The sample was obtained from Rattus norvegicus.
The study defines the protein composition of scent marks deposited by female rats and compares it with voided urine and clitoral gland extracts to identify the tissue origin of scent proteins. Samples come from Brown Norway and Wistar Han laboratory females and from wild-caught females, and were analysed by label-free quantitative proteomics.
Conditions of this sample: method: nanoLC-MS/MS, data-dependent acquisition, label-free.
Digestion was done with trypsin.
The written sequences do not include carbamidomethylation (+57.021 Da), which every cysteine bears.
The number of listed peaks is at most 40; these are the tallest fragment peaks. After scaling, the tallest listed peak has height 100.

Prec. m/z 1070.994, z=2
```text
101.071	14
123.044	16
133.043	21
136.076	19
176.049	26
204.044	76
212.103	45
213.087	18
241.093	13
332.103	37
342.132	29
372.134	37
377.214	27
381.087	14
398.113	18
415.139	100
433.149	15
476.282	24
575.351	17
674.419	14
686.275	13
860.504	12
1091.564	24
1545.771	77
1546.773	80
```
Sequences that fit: {"(carb)-CQTYPDEICAWVVVTTR": "fairly high, 90%"}
PTMs: carbamylation on the N-terminus
Calculated mass: 2139.9718 Da
Matched intensity: 80%
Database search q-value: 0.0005
Neutral mass: 2139.973 Da
Order not shown by the fragments: P5-I8, C9-A10, T15-R17
Annotation:
101.071  imm. Q
133.043  imm. C(cam)
136.076  imm. Y
176.049  a1
204.044  b1
213.087  int(PD)
332.103  b2
342.132  int(PDE)
377.214  y3
415.139  b3-18
433.149  b3
476.282  y4
575.351  y5
674.419  y6
860.504  y7
1091.564  y9
1545.771  y13
1546.773  y13 isotope